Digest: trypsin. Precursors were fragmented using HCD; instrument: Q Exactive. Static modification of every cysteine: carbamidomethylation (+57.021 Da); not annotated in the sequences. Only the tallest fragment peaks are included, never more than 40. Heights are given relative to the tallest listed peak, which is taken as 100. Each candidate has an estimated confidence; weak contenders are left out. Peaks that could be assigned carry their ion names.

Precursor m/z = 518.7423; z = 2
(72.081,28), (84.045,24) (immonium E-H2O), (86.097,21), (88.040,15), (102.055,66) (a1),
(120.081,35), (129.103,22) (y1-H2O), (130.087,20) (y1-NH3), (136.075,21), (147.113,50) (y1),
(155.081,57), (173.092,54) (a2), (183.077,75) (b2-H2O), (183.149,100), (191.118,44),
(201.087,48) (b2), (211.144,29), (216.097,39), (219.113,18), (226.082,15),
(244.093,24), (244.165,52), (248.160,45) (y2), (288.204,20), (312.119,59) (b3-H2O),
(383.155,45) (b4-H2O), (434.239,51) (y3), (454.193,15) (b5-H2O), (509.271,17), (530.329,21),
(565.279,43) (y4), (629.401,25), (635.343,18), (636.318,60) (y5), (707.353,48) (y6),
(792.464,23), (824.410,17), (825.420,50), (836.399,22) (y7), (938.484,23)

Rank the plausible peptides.
  EAEAAMWTK [99%]